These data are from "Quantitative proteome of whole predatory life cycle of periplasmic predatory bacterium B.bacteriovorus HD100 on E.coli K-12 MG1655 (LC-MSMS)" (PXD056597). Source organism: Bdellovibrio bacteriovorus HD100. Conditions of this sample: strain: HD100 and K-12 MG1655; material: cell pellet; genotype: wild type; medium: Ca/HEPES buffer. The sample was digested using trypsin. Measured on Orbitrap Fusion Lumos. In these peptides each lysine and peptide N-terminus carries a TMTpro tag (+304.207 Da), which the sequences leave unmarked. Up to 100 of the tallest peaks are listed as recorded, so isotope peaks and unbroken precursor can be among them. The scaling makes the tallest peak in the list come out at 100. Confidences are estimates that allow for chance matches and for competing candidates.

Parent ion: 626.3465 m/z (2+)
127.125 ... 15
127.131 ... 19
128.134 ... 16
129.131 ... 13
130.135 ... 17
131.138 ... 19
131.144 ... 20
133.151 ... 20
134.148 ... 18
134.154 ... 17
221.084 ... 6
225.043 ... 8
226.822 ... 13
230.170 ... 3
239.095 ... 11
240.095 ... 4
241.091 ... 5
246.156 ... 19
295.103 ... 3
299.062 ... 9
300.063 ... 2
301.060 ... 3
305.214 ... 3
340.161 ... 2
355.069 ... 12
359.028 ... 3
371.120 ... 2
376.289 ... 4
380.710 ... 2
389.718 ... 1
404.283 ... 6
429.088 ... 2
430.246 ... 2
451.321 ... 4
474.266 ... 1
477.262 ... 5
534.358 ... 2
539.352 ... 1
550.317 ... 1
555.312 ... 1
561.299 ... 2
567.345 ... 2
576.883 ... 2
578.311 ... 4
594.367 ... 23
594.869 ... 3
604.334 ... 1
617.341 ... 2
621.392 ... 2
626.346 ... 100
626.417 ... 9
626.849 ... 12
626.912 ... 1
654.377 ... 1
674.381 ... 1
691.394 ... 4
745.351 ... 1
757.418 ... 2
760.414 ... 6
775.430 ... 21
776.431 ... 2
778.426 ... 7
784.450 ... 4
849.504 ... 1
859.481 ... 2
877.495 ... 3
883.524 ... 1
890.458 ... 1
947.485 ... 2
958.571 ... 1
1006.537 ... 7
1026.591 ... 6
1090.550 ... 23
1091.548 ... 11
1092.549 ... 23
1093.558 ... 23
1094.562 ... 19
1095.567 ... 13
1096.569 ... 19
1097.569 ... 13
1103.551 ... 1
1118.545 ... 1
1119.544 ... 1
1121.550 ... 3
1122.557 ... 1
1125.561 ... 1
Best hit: GDTLSVEAR
Probability correct: 0.99
Modified residues: only the fixed ones; Calculated mass: 1250.6791 Da; Error: -0.5 ppm; Explained intensity: 54%; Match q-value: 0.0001; Species: Bdellovibrio bacteriovorus; Neutral mass: 1250.678 Da
Explained peaks: 246.156 = y2+, 474.266 = y4+, 561.299 = y5+, 674.381 = y6+, 775.430 = y7+, 890.458 = y8+, 477.262 = b2+, 578.311 = b3+, 691.394 = b4+, 778.426 = b5+, 877.495 = b6+, 1006.537 = b7+, 757.418 = y7-H2O+, 760.414 = b5-H2O+, 859.481 = b6-H2O+, 550.317 = a3+, 849.504 = a6+, 617.341 = precursor-H2O++, 626.346 = precursor++, 305.214 = tag ion, 127.125 = tag reporter, 127.131 = tag reporter, 128.134 = tag reporter, 129.131 = tag reporter, 130.135 = tag reporter, 131.138 = tag reporter, 131.144 = tag reporter, 133.151 = tag reporter, 134.148 = tag reporter, 134.154 = tag reporter, 626.849 = precursor++ 13C, 776.431 = y7+ 13C